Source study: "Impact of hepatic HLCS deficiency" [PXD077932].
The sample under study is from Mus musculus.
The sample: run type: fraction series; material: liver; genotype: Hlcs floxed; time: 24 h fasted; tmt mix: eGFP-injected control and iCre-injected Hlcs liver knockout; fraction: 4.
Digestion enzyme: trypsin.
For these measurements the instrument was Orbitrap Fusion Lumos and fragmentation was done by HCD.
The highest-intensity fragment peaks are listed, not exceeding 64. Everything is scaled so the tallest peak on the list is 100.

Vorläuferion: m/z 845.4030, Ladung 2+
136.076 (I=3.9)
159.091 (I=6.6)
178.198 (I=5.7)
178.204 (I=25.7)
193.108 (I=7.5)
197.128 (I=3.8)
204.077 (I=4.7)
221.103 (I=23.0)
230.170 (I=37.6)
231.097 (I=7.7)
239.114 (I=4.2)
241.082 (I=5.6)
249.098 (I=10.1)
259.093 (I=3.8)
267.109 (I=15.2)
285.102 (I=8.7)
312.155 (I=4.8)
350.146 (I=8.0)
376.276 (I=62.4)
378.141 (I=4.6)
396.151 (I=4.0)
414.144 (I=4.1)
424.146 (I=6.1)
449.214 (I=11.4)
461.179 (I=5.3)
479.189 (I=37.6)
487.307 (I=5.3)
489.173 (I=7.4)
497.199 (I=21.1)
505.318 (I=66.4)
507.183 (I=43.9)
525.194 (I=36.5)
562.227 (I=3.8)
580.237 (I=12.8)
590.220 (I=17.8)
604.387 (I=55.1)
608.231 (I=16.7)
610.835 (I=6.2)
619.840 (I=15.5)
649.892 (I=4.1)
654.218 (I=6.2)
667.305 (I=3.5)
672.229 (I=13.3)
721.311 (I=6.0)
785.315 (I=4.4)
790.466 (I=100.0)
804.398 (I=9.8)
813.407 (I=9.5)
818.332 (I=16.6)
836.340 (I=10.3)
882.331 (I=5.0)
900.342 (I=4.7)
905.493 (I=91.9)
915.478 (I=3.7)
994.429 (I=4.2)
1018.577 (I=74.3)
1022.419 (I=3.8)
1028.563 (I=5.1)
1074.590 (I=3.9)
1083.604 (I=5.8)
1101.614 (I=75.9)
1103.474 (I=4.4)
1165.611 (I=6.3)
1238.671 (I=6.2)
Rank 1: EEEHM[Oxidation]IDWVEK[TMT6plex]
Confidence: confident, 99%
PTMs: oxidation on M5 and a TMT 6/10/11-plex tag on K11 | Error: -0.3 ppm | Share of listed intensity explained: 75% | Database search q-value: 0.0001 | Protein: ATP synthase peripheral stalk subunit b, mitochondrial (Atp5pb, Q9CQQ7) | Order taken from the database: E3-H4
Ions assigned:
159.09 → Imm-W
230.17 → whole tag
231.10 → a2
239.11 → int. EH-CO
241.08 → b2-H2O
249.10 → int. EH-H2O
259.09 → b2
267.11 → int. EH
285.10 → int. HM[Oxidation]
376.28 → y1
378.14 → int. EEH-H2O
396.15 → int. EEH
414.14 → int. EHM[Oxidation]
487.31 → y2-H2O
497.20 → a4
505.32 → y2
507.18 → b4-H2O
525.19 → b4
604.39 → y3
608.23 → b5-CH4SO
654.22 → b5-H2O
672.23 → b5
721.31 → b6-CH4SO
785.32 → b6
790.47 → y4
813.41 → precursor-CH4SO^2
836.34 → b7-CH4SO
882.33 → b7-H2O
900.34 → b7
905.49 → y5
1018.58 → y6
1022.42 → b8-CH4SO
1101.61 → y7-CH4SO
1165.61 → y7
1238.67 → y8-CH4SO